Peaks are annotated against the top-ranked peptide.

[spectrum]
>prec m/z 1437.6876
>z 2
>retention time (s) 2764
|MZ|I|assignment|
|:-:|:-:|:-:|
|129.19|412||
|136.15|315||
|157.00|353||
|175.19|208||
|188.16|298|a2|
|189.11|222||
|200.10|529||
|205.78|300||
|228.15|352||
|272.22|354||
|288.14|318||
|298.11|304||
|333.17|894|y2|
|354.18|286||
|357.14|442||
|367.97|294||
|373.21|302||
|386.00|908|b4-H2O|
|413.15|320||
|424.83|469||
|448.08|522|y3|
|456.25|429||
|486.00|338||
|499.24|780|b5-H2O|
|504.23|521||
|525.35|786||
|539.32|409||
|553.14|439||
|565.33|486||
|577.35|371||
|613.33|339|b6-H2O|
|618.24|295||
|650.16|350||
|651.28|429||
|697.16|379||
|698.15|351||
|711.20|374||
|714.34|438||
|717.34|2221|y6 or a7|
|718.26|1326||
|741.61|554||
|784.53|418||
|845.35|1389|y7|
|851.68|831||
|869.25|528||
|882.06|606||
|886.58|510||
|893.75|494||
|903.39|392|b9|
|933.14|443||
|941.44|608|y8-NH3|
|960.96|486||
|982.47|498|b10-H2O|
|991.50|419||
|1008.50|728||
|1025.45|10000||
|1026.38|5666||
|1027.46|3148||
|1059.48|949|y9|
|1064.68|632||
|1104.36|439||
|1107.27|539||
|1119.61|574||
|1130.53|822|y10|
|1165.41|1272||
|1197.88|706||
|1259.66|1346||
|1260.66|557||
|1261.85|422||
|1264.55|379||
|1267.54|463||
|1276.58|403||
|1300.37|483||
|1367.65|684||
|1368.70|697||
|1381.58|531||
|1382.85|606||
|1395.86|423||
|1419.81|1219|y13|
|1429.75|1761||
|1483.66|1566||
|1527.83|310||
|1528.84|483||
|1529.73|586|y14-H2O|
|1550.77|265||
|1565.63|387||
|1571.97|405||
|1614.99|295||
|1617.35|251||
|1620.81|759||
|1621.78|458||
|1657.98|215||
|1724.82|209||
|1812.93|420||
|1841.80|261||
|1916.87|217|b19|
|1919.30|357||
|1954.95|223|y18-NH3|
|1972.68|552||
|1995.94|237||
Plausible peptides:
* NTSTINNGTPQQAQSMAATIKPGDDWK | 0.90
Elemental formula: C120H192N36O44S | Precursor mass error: -0.3 ppm | Taxon: Mus musculus | Observed mass: 2873.361 Da

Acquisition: Digested with trypsin. MS instrument: Orbitrap Fusion | fragmentation: HCD. Fragment m/z values are accurate only to about 0.5.